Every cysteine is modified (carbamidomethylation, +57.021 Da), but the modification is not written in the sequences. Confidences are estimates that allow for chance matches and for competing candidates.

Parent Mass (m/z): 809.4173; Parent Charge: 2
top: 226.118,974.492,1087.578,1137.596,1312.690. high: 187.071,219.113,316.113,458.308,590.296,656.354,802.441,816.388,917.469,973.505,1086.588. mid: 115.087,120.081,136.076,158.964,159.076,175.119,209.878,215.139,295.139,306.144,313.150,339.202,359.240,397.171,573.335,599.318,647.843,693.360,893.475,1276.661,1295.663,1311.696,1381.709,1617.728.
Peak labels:
  175.119 y1 +R
  359.240 y3 +AL
  458.308 y4 +V
  573.335 y5 +D
  802.441 y7 +TQ
  917.469 y8 +N(deam)
  974.492 y9 +G
  1087.578 y10 +L
  1312.690 y12 +PQ
  219.113 b2 +FA
  306.144 b3 +S
  816.388 b8
  599.318 y11-H2O++
  1295.663 y12-NH3
  647.843 y12-H2O++
  1381.709 y13-H2O
  159.076 int AS
  226.118 int PQ
  295.139 int SPQ-H2O
  313.150 int SPQ
  339.202 int PQL
  120.081 imm F
Interpretation: FASPQLGN(deam)TQDVALR
Conf.: almost certain, 99%
PTMs: deamidation on N8 | Calculated monoisotopic mass: 1616.8158 Da | Precursor mass error: +2.6 ppm | Bonds covered: 10 of 14 | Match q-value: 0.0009 | Organism: Nitrososphaera viennensis | Measured neutral mass: 1616.820 Da | Residues the ladder does not order: F1-A2, P4-Q5, T9-Q10, A13-L14

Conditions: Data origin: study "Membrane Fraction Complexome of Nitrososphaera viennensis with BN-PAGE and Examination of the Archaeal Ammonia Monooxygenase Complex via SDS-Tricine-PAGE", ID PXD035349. Organism(s): Nitrososphaera viennensis EN76. Digestion protease: trypsin. The data come from Q Exactive HF. Fragment m/z values are singly charged equivalents where a charge could be assigned, and as recorded otherwise.